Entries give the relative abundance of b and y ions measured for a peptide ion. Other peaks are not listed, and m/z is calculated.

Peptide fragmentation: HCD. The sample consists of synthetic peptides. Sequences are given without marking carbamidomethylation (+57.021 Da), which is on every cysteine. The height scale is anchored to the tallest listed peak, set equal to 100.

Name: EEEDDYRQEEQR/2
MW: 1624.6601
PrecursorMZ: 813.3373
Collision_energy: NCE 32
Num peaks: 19
175.119 14 y1
259.092 5 b2
303.178 35 y2
388.135 1 b3
423.215 2 y6^2+
432.220 10 y3
504.746 100 y7^2+
561.263 5 y4
562.260 38 y8^2+
618.189 1 b5
619.773 11 y9^2+
684.295 17 y10^2+
689.321 12 y5
748.816 13 y11^2+
937.353 3 b7
1065.412 2 b8
1194.455 6 b9
1323.497 14 b10
1451.556 5 b11

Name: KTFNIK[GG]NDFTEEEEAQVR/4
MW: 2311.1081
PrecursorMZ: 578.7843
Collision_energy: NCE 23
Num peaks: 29
175.119 22 y1
237.145 7 y4^2+
274.187 30 y2
301.666 3 y5^2+
366.188 7 y6^2+
402.246 45 y3
430.709 6 y7^2+
441.895 3 b10^3+
473.283 96 y4
491.261 3 b4
495.230 5 y8^2+
527.923 3 b12^3+
538.280 19 b8^2+
545.754 3 y9^2+
570.937 6 b13^3+
602.326 100 y5
611.814 47 b9^2+
613.951 6 b14^3+
662.338 56 b10^2+
694.996 5 y16^3+
726.859 97 b11^2+
731.368 65 y6
791.381 81 b12^2+
855.902 49 b13^2+
860.411 35 y7
920.423 26 b14^2+
955.942 6 b15^2+
989.453 8 y8
1019.971 4 b16^2+

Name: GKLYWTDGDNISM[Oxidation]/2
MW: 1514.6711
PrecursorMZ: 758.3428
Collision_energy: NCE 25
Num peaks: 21
166.053 43 y1
186.124 6 b2
253.085 100 y2
299.208 4 b3
366.169 6 y3
462.271 12 b4
480.212 2 y4
575.762 2 b10^2+
632.304 4 b11^2+
648.350 14 b5
652.261 3 y6
675.820 4 b12^2+
767.288 4 y7
864.425 6 b7
868.335 10 y8
1036.473 5 b9
1054.415 9 y9
1150.516 14 b10
1217.478 1 y10
1263.600 42 b11
1350.632 13 b12

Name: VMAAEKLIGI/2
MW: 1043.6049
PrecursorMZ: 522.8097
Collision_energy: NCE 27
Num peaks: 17
132.102 8 y1
189.123 22 y2
231.116 51 b2
302.153 14 b3
302.207 2 y3
373.190 2 b4
407.755 2 y8^2+
473.276 9 y9^2+
502.233 2 b5
543.386 8 y5
630.328 3 b6
672.429 15 y6
743.466 32 y7
814.503 100 y8
856.496 14 b8
913.518 4 b9
945.544 13 y9

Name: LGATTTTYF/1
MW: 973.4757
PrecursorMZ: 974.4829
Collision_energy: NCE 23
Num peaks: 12
242.150 3 b3
329.150 16 y2
343.198 16 b4
430.197 9 y3
444.245 33 b5
531.245 21 y4
545.293 41 b6
632.293 28 y5
646.341 76 b7
733.340 17 y6
804.377 7 y7
809.404 100 b8

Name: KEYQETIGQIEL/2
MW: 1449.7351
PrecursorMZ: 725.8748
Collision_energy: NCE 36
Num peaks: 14
132.102 51 y1
258.145 14 b2
261.145 17 y2
374.229 11 y3
390.182 14 b6^2+
421.208 11 b3
475.235 6 b8^2+
549.267 14 b4
678.309 37 b5
779.357 91 b6
892.441 71 b7
949.463 34 b8
1077.521 100 b9
1190.605 9 b10